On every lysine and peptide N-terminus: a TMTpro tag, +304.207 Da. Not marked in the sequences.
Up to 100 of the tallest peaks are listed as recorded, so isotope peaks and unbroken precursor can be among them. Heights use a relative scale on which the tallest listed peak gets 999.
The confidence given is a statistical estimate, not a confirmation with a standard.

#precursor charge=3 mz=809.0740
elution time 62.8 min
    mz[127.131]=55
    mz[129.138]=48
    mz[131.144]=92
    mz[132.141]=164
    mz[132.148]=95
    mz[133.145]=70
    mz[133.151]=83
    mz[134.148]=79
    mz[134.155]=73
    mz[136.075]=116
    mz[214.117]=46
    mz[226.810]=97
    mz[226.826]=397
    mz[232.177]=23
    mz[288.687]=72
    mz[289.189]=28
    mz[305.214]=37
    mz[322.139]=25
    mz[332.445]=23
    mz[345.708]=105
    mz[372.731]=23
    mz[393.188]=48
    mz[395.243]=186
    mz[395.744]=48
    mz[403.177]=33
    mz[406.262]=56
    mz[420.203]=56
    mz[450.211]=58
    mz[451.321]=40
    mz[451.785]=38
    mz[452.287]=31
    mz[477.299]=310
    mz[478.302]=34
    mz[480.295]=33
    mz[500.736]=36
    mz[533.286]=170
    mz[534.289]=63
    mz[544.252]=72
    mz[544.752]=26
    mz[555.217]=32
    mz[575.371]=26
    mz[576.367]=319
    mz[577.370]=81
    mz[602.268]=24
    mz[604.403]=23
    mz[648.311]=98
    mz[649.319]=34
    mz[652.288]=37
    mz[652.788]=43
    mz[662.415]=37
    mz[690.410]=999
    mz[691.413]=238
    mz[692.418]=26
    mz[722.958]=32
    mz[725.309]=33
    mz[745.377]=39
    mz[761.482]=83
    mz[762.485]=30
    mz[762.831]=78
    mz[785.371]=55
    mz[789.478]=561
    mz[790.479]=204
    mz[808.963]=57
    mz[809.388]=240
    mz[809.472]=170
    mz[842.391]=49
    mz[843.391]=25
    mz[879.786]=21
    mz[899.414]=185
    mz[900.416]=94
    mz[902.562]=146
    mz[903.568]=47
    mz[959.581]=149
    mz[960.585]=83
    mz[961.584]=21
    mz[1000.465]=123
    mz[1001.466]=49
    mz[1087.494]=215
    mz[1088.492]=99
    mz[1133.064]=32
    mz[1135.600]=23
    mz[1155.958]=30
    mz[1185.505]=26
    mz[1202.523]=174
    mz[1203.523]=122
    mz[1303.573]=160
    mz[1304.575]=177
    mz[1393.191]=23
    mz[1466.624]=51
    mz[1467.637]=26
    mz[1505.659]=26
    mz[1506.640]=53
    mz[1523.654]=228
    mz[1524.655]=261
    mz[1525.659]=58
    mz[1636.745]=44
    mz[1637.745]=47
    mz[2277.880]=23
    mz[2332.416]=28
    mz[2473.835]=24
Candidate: TAVNVIGYTDSTGGHDLNMR
Reliability: secure
PTMs: only the fixed ones
Formula: C96[13C]7H166N28[15N]2O35S
Theoretical neutral mass: 2424.2028 Da
Intensity explained: 78%
Cleavages seen: 17 of 19
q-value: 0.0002
Observed mass: 2424.200 Da
Explained peaks:
| m/z | ion |
|---|---|
| 690.410 | b_4 |
| 789.478 | b_5 |
| 576.367 | b_3 |
| 477.299 | b_2 |
| 1524.655 | y_14 iso1 |
| 691.413 | b_4 iso1 |
| 1523.654 | y_14 |
| 1087.494 | y_10 |
| 790.479 | b_5 iso1 |
| 899.414 | y_8 |
| 1304.575 | y_12 iso1 |
| 1202.523 | y_11 |
| 533.286 | y_4 |
| 132.141 | reporter ion |
| 1303.573 | y_12 |
| 959.581 | b_7 |
| 902.562 | b_6 |
| 1000.465 | y_9 |
| 1203.523 | y_11 iso1 |
| 136.075 | imm. Y |
| 1088.492 | y_10 iso1 |
| 648.311 | y_5 |
| 132.148 | reporter ion |
| 900.416 | y_8 iso1 |
| 131.144 | reporter ion |
| 960.585 | b_7 iso1 |
| 133.151 | reporter ion |
| 761.482 | a_5 |
| 577.370 | b_3 iso1 |
| 134.148 | reporter ion |
| 134.155 | reporter ion |
| 544.252 | y_10 2+ |
| 133.145 | reporter ion |
| 534.289 | y_4 iso1 |
| 450.211 | y_8 2+ |
| 1525.659 | y_14 iso2 |
| 406.262 | b_1 |
| 420.203 | y_3 |
| 785.371 | y_6 |
| 127.131 | reporter ion |
| 1506.640 | y_14-NH3 |
| 1466.624 | y_13 |
| 1001.466 | y_9 iso1 |
| 842.391 | y_7 |
| 393.188 | y_6 2+ |
| 129.138 | reporter ion |
| 1637.745 | y_15 iso1 |
| 903.568 | b_6 iso1 |
| 214.117 | int(VN) |
| 1636.745 | y_15 |
| 652.788 | y_12 2+ iso1 |
| 305.214 | intact tag |
| 652.288 | y_12 2+ |
| 662.415 | a_4 |
| 500.736 | y_9 2+ |
| 649.319 | y_5 iso1 |
| 478.302 | b_2 iso1 |
| 725.309 | y_13-NH3 2+ |
| 403.177 | y_3-NH3 |
| 762.485 | a_5 iso1 |
| 544.752 | y_10 2+ iso1 |
| 692.418 | b_4 iso2 |
| 1467.637 | y_13 iso1 |
| 1185.505 | y_11-NH3 |
| 843.391 | y_7 iso1 |
| 322.139 | int(GYT) |
| 961.584 | b_7 iso2 |

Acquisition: Protease for the digest: trypsin. The spectra were recorded on Orbitrap Fusion Lumos.